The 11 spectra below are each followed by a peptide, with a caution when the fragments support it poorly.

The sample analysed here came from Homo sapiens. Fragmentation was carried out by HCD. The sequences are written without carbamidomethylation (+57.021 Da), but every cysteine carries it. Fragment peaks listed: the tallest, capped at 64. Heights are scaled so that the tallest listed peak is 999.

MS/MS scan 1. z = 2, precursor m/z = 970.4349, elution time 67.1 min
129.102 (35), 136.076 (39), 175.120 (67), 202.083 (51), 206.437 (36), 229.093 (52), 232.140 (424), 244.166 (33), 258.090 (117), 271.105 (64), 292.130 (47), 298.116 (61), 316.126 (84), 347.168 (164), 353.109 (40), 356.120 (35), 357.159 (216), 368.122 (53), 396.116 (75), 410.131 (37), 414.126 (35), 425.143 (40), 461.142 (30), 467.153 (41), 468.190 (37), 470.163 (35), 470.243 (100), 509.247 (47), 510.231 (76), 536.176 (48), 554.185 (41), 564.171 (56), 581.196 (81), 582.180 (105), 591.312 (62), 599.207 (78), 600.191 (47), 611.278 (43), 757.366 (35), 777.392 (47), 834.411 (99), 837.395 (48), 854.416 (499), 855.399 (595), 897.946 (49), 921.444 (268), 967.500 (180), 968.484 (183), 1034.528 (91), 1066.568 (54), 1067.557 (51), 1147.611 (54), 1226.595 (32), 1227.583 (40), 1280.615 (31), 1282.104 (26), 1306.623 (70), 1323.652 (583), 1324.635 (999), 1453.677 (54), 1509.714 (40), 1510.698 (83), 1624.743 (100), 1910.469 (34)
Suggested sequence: GGNSNGEPCVLPFTYN[Deamidated]GR (firm, 98%)
Chemical formula: C82H122N24O29S; Mass error: +1.1 ppm; Cleavages seen: 14 of 17; Organism: Homo sapiens; Order taken from the database: G1-N3, P12-F13
Ion assignments:
m/z 1324.635: y11+
m/z 855.399: y7+
m/z 232.140: y2+
m/z 357.159: internal PCV
m/z 968.484: y8+
m/z 347.168: y3+
m/z 258.090: internal PC
m/z 470.243: internal PCVL
m/z 1624.743: y14+
m/z 316.126: b4+
m/z 1510.698: y13+
m/z 599.207: b7-NH3+
m/z 510.231: y4+
m/z 1306.623: y11-H2O+
m/z 175.120: y1+
m/z 298.116: b4-H2O+
m/z 1453.677: y12+
m/z 229.093: b3+
m/z 1067.557: y9+
m/z 202.083: internal NS
m/z 837.395: y7-H2O+
m/z 611.278: y5+
m/z 1227.583: y10+
m/z 136.076: immonium Y
m/z 470.163: b6-NH3+

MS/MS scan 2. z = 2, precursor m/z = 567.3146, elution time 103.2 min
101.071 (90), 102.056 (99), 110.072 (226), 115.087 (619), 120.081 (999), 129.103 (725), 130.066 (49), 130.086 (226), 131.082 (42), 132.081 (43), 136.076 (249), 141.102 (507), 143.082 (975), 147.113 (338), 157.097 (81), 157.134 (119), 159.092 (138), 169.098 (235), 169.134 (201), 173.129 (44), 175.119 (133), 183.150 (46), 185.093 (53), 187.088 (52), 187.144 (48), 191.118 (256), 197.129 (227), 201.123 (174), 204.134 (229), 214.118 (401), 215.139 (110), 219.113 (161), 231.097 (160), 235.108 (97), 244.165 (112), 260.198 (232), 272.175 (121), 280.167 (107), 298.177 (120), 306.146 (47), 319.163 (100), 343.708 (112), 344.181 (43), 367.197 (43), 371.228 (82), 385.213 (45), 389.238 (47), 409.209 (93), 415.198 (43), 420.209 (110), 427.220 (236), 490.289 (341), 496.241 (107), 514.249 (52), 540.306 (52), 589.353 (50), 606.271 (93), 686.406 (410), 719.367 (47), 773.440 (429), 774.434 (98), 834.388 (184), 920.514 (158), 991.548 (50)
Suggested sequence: [Carbamyl]-VAFSPVTELK (firm, 99%)
Chemical formula: C52H84N12O16; Mass error: +1.6 ppm; Cleavages seen: 9 of 9; Organism: Homo sapiens; Order taken from the database: none
Ion assignments:
m/z 120.081: immonium F
m/z 143.082: b1+
m/z 129.103: y1-H2O+
m/z 115.087: a1+
m/z 773.440: y7+
m/z 686.406: y6+
m/z 214.118: b2+
m/z 490.289: y4+
m/z 147.113: y1+
m/z 191.118: internal AF-CO
m/z 427.220: internal PVTE
m/z 260.198: y2+
m/z 197.129: internal PV
m/z 130.086: y1-NH3+
m/z 169.134: internal PV-CO
m/z 201.123: internal VT
m/z 219.113: internal AF
m/z 231.097: internal TE
m/z 920.514: y8+
m/z 298.177: internal PVT
m/z 343.708: y6++
m/z 280.167: internal PVT-H2O
m/z 102.056: immonium E
m/z 235.108: internal FS
m/z 371.228: y3-H2O+
m/z 157.097: internal SP-CO
m/z 185.093: internal SP
m/z 540.306: internal PVTEL
m/z 589.353: y5+
m/z 991.548: y9+
m/z 389.238: y3+
m/z 306.146: internal AFS
m/z 173.129: internal VT-CO
m/z 344.181: internal TEL

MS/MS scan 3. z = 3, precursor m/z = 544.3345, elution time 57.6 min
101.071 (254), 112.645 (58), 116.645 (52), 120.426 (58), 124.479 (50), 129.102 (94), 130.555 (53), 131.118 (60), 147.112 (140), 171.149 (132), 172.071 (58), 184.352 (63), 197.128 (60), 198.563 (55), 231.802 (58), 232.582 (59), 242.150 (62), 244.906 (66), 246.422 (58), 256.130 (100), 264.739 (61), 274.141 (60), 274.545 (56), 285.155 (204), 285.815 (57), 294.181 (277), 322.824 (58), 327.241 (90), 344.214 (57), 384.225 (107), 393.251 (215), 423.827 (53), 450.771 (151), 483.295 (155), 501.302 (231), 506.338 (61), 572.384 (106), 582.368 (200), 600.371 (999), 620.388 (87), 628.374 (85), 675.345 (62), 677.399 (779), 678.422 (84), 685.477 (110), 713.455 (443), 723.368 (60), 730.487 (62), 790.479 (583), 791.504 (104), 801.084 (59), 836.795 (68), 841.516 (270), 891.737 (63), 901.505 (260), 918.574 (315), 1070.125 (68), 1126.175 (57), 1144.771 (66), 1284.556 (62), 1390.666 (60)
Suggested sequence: KVVSSVLQLGNIVFK (firm, 99%)
Chemical formula: C76H131N19O20; Mass error: -0.1 ppm; Cleavages seen: 11 of 14; Organism: Homo sapiens; Order taken from the database: K1-V3
Ion assignments:
m/z 600.371: b6+
m/z 677.399: y6+
m/z 790.479: y7+
m/z 713.455: b7+
m/z 294.181: y2+
m/z 841.516: b8+
m/z 901.505: y8-NH3+
m/z 101.071: immonium Q
m/z 501.302: b5+
m/z 393.251: y3+
m/z 285.155: internal LGN
m/z 582.368: b6-H2O+
m/z 483.295: b5-H2O+
m/z 147.112: y1+
m/z 384.225: internal GNIV
m/z 256.130: internal VSS-H2O
m/z 129.102: y1-H2O+
m/z 327.241: b3+
m/z 620.388: y5+
m/z 242.150: b5-H2O++
m/z 506.338: y4+
m/z 274.141: internal VSS
m/z 197.128: y3++
m/z 172.071: internal GN

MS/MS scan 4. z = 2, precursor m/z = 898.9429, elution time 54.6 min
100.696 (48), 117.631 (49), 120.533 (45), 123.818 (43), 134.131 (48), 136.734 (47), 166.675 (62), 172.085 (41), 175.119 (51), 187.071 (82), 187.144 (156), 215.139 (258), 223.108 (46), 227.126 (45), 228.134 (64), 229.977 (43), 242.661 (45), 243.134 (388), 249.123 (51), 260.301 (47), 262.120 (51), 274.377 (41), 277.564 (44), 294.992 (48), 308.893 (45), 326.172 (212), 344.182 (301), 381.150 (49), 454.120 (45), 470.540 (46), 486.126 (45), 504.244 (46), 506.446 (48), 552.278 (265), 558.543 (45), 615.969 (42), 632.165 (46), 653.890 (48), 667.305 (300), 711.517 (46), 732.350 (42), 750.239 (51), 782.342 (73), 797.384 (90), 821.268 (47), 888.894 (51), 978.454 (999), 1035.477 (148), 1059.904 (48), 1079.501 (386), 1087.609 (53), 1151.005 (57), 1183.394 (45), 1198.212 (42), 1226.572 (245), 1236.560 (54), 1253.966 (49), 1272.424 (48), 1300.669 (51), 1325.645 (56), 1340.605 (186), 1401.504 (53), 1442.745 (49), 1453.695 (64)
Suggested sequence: IETLNFTPVDDRVDY (firm, 99%)
Chemical formula: C80H121N19O28; Mass error: +4.7 ppm; Cleavages seen: 8 of 14; Organism: Homo sapiens; Order taken from the database: I1-E2, P8-D10, R12-Y15
Ion assignments:
m/z 978.454: y8+
m/z 243.134: b2+
m/z 1079.501: y9+
m/z 344.182: b3+
m/z 667.305: y5+
m/z 552.278: y4+
m/z 215.139: a2+
m/z 1226.572: y10+
m/z 326.172: b3-H2O+
m/z 1340.605: y11+
m/z 1453.695: y12+
m/z 228.134: internal LN
m/z 262.120: internal NF
m/z 249.123: internal FT

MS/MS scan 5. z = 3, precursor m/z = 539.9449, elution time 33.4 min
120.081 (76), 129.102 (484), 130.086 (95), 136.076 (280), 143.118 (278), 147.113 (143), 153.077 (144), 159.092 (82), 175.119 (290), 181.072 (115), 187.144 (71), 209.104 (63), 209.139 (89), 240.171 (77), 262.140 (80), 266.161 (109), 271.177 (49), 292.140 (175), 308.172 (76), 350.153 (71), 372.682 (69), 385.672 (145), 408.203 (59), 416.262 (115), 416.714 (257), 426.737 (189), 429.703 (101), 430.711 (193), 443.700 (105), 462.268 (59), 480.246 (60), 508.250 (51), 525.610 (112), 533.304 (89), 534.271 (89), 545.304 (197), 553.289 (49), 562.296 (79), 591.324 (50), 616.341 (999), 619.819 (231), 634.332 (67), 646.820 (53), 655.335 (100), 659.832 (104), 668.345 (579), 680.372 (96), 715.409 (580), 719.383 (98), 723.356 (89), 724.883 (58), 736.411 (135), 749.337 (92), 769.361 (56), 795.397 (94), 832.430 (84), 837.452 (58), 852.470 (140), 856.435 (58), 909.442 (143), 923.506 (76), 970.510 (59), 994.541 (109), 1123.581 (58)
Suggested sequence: [Carbamyl]-HKWEAAHVAEQLR (firm, 99%)
Chemical formula: C71H108N24O20; Mass error: -2.7 ppm; Cleavages seen: 11 of 12; Order taken from the database: Q11-L12
Ion assignments:
m/z 616.341: y5+
m/z 715.409: y6+
m/z 175.119: y1+
m/z 545.304: y4+
m/z 426.737: y7++
m/z 292.140: b2-NH3+
m/z 153.077: a1+
m/z 852.470: y7+
m/z 181.072: b1+
m/z 416.262: y3+
m/z 994.541: y9+
m/z 443.700: b7-NH3++
m/z 655.335: y11++
m/z 719.383: y12++
m/z 749.337: b6-NH3+
m/z 534.271: p-NH3+++
m/z 159.092: immonium W
m/z 562.296: y10++
m/z 923.506: y8+
m/z 308.172: internal AHV
m/z 209.104: internal AH
m/z 1123.581: y10+
m/z 646.820: y11-NH3++
m/z 271.177: y2-NH3+
m/z 553.289: y10-H2O++

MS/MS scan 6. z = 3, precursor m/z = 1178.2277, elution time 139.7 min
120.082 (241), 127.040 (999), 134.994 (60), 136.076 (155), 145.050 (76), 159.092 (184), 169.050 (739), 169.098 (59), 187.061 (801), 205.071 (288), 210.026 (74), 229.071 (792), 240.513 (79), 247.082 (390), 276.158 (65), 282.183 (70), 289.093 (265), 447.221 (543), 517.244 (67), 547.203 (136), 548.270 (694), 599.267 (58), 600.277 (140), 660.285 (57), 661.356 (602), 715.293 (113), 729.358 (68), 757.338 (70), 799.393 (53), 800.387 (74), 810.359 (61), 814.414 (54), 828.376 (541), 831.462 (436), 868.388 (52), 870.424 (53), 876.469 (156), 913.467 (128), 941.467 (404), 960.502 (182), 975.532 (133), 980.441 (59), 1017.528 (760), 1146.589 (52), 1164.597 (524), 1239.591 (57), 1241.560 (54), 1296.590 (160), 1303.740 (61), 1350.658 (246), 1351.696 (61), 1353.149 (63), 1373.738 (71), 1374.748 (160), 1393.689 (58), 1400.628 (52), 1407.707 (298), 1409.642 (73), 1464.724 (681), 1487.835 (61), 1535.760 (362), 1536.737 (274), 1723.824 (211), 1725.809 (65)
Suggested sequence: TSCLPALCLPAGGFATSYSGGGGWFGEGILTGNEK (good, 90%)
Chemical formula: C156H234N40O50S2; Mass error: +4.9 ppm; Cleavages seen: 10 of 34; Organism: Homo sapiens; Order taken from the database: T1-G21, G23-W24, G28-I29, G32-N33, E34-K35
Ion assignments:
m/z 1017.528: y10+
m/z 548.270: y5+
m/z 1464.724: y14+
m/z 661.356: y6+
m/z 447.221: y4+
m/z 1164.597: y11+
m/z 831.462: y8+
m/z 1407.707: y13+
m/z 120.082: immonium F
m/z 159.092: immonium W
m/z 960.502: y9+
m/z 136.076: immonium Y
m/z 282.183: internal LPA
m/z 276.158: y2+
m/z 1146.589: y11-H2O+

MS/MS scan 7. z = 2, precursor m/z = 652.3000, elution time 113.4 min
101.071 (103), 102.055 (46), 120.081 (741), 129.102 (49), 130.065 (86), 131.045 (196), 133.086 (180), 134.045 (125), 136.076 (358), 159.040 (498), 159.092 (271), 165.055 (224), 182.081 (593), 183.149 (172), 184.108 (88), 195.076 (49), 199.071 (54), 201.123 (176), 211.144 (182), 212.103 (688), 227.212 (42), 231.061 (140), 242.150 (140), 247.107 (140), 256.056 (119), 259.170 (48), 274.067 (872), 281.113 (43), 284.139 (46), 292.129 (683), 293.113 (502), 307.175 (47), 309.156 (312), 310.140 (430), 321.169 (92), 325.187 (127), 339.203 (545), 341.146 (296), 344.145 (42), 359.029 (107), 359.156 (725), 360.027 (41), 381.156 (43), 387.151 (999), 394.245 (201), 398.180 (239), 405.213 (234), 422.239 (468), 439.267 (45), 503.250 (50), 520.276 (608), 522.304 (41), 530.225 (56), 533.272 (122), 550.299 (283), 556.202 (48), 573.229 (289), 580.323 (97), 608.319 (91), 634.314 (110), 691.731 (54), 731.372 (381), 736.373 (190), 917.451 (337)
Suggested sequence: [Carbamyl]-DDIWPNPLQY (fair, 80%) or [Carbamyl]-DDLWPNPLQY (speculative, 20%)
Leucine and isoleucine cannot be told apart here.
Ion assignments (top candidate):
m/z 387.151: b3+
m/z 274.067: b2+
m/z 359.156: a3+
m/z 212.103: internal PN
m/z 292.129: y2-H2O+
m/z 520.276: y4+
m/z 182.081: y1+
m/z 339.203: internal PLQ
m/z 293.113: y2-NH3+
m/z 159.040: b1+
m/z 422.239: internal PNPL
m/z 310.140: y2+
m/z 731.372: y6+
m/z 136.076: immonium Y
m/z 917.451: y7+
m/z 309.156: internal PNP
m/z 573.229: b4+
m/z 550.299: internal PNPLQ
m/z 159.092: immonium W
m/z 398.180: internal WPN
m/z 405.213: y3-H2O+
m/z 131.045: a1+
m/z 211.144: internal PL
m/z 183.149: internal PL-CO
m/z 242.150: internal LQ
m/z 325.187: internal NPL
m/z 256.056: b2-H2O+
m/z 634.314: y5+
m/z 101.071: immonium Q
m/z 184.108: internal PN-CO
m/z 503.250: y4-NH3+
m/z 284.139: internal WP

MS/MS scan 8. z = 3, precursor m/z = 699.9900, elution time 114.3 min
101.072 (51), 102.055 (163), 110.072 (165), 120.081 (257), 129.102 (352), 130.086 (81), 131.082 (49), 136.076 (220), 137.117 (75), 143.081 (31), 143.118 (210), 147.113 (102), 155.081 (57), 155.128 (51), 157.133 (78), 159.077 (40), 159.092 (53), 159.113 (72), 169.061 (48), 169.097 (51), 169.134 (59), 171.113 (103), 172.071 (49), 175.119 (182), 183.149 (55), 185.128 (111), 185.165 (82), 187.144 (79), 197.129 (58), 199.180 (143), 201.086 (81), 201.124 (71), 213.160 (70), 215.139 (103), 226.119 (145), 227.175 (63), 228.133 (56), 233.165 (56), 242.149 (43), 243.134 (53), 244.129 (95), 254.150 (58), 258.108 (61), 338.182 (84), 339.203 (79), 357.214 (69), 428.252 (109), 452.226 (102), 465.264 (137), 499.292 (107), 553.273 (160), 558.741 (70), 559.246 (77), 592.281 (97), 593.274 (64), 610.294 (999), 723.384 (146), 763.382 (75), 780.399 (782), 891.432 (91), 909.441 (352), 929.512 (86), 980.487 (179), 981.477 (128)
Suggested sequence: KLAACLEGN[Deamidated]CAEGLGTNYR (good, 85%) or KLAACLEGNCAEGLGTNYR picked at isotope +1 (speculative, 10%)
The extra dalton could be deamidation or an isotope peak.
Chemical formula: C86H140N26O31S2; Mass error: -6.5 ppm; Cleavages seen: 9 of 18; Organism: Homo sapiens; Order taken from the database: K1-C10
Ion assignments (top candidate):
m/z 610.294: y5+
m/z 780.399: y7+
m/z 909.441: y8+
m/z 136.076: immonium Y
m/z 143.118: internal GL-CO
m/z 175.119: y1+
m/z 980.487: y9+
m/z 102.055: immonium E
m/z 553.273: y4+
m/z 723.384: y6+
m/z 185.128: internal LA
m/z 215.139: internal LE-CO
m/z 171.113: internal GL
m/z 452.226: y3+
m/z 592.281: y5-H2O+
m/z 891.432: y8-H2O+
m/z 338.182: y2+
m/z 201.086: internal AE
m/z 157.133: internal LA-CO
m/z 593.274: y5-NH3+
m/z 258.108: internal AEG
m/z 228.133: internal GLG
m/z 243.134: internal LE
m/z 131.082: internal GT-CO
m/z 159.077: internal GT
m/z 143.081: internal AA

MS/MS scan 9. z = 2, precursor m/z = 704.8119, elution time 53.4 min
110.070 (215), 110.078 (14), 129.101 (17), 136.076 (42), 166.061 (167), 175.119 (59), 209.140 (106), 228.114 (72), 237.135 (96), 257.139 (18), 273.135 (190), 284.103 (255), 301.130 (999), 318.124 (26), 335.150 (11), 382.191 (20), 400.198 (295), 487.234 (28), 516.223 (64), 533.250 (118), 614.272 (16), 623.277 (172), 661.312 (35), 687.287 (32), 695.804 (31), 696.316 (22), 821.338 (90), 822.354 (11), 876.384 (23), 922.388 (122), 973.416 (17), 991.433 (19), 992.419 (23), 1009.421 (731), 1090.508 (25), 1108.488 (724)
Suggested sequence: YHVSTCQPTCR (firm, 99%)
Chemical formula: C57H89N19O19S2; Mass error: +4.9 ppm; Cleavages seen: 10 of 10; Organism: Homo sapiens; Order taken from the database: none
Ion assignments:
m/z 301.130: b2+
m/z 1009.421: y8+
m/z 1108.488: y9+
m/z 400.198: b3+
m/z 110.070: immonium H
m/z 273.135: a2+
m/z 623.277: y10++
m/z 922.388: y7+
m/z 533.250: y4+
m/z 209.140: internal HV-CO
m/z 237.135: internal HV
m/z 821.338: y6+
m/z 516.223: y4-NH3+
m/z 175.119: y1+
m/z 136.076: immonium Y
m/z 661.312: y5+
m/z 695.804: p-H2O++
m/z 487.234: b4+
m/z 318.124: y2-NH3+
m/z 382.191: b3-H2O+
m/z 973.416: b8+
m/z 614.272: y10-H2O++
m/z 335.150: y2+

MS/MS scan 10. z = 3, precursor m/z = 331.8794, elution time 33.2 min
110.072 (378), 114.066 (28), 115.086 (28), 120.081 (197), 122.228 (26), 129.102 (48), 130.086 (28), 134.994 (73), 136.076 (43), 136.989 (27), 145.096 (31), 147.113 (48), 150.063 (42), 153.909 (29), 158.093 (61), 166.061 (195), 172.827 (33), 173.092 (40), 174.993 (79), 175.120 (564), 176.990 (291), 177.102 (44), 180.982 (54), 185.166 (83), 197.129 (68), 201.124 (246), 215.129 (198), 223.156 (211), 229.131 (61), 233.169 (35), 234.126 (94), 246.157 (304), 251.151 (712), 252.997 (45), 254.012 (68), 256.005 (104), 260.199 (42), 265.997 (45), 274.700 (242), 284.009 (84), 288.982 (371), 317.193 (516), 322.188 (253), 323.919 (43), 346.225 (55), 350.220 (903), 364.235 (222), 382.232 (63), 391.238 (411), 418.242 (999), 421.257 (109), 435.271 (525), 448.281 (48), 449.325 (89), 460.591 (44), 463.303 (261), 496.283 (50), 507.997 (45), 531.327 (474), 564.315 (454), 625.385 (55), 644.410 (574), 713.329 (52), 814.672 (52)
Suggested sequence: VIHLITAAR (firm, 99%)
Chemical formula: C45H80N14O11; Mass error: +3.3 ppm; Cleavages seen: 7 of 8; Organism: Homo sapiens; Order taken from the database: V1-I2
Ion assignments:
m/z 418.242: y4+
m/z 350.220: b3+
m/z 251.151: internal IH
m/z 644.410: y6+
m/z 175.120: y1+
m/z 317.193: y3+
m/z 531.327: y5+
m/z 391.238: y7++
m/z 110.072: immonium H
m/z 246.157: y2+
m/z 463.303: b4+
m/z 364.235: internal IHL
m/z 223.156: internal IH-CO
m/z 185.166: a2+
m/z 382.232: y7-H2O++
m/z 158.093: y1-NH3+
m/z 229.131: y2-NH3+
m/z 173.092: internal TA
m/z 145.096: internal TA-CO

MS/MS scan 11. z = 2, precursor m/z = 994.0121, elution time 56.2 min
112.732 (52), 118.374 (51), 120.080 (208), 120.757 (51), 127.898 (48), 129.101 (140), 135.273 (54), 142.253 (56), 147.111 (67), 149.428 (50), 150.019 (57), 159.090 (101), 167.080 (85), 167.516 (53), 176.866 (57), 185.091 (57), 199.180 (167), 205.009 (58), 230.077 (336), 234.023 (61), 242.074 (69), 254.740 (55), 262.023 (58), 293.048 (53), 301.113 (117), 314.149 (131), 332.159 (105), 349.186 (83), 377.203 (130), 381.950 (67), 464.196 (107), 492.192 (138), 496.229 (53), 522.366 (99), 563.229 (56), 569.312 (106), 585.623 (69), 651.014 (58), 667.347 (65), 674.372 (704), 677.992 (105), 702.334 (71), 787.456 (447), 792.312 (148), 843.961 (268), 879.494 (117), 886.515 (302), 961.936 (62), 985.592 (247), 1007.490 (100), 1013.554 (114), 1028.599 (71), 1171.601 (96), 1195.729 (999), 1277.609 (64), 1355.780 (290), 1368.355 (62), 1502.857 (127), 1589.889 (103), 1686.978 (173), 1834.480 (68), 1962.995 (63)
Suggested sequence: N[Deamidated]NAPSFCPLVVLPSLTEK (tentative, 60%) or NN[Deamidated]APSFCPLVVLPSLTEK (speculative, 35%)
The doubt is over which residue is modified.
Organism: Homo sapiens
Ion assignments (top candidate):
m/z 1195.729: y11+
m/z 674.372: y6+
m/z 787.456: y7+
m/z 230.077: b2+
m/z 886.515: y8+
m/z 1355.780: y12+
m/z 843.961: y15++
m/z 985.592: y9+
m/z 120.080: immonium F
m/z 792.312: b7+
m/z 129.101: y1-H2O+
m/z 492.192: internal PSFC
m/z 314.149: internal PSF-H2O
m/z 377.203: y3+
m/z 1502.857: y13+
m/z 301.113: b3+
m/z 879.494: y16++
m/z 332.159: internal PSF
m/z 1589.889: y14+
m/z 522.366: internal PLVVL
m/z 167.080: internal PS-H2O
m/z 147.111: y1+
m/z 185.091: internal PS